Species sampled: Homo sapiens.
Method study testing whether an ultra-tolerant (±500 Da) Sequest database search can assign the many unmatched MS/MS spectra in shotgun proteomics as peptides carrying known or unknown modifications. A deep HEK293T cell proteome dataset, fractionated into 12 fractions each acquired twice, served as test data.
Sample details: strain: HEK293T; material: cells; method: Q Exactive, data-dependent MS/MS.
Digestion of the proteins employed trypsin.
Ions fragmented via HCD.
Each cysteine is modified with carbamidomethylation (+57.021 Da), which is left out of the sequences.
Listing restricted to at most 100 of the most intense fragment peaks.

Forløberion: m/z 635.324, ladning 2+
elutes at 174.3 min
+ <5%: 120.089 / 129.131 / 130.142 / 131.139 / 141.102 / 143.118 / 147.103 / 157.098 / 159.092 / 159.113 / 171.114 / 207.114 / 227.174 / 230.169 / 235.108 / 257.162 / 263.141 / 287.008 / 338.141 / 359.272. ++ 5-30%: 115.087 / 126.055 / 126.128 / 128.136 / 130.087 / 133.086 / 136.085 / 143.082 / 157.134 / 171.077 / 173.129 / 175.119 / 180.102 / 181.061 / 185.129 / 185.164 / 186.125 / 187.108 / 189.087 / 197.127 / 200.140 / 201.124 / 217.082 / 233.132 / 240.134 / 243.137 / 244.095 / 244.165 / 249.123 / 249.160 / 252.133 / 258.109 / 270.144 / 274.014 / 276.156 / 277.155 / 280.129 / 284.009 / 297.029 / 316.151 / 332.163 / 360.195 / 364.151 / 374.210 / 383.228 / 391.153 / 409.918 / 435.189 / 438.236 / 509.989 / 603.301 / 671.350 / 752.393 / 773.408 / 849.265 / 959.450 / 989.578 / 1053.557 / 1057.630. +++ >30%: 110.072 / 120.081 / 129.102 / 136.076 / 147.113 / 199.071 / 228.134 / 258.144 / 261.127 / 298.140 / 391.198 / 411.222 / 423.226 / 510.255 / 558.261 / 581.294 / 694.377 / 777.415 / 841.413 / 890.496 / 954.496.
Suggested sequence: ESVLM[Oxidation]LASFEK
Reliability: confident
Other contenders: -
Chemical formula: C56H92N12O19S
Calculated mass: 1268.6322 Da
Bonds covered: 9 of 10
Species: Homo sapiens
Observed mass: 1268.633 Da
Stretches of unproven order: E1-S2
Annotated peaks:
F immonium	120.081
y1-H2O	129.102
y1-NH3	130.087
y1	147.113
internal LA-CO	157.134
internal SV-CO	159.113
internal LA	185.129
internal SV	187.108
a2	189.087
b2-H2O	199.071
internal SF-CO	207.114
b2	217.082
internal LM[Oxidation]-CO	233.132
internal SF	235.108
y2-H2O	258.144
internal LM[Oxidation]	261.127
y2	276.156
b3-H2O	298.140
b3	316.151
internal M[Oxidation]LA	332.163
internal VLM[Oxidation]	360.195
internal SFE	364.151
internal LM[Oxidation]L	374.210
b4-H2O	411.222
y3	423.226
internal ASFE	435.189
y4	510.255
b5-H2O	558.261
y5	581.294
b6-H2O	671.350
y6	694.377
y7-CH4SO	777.415
y7	841.413
y8-CH4SO	890.496
y8	954.496
y9	1053.557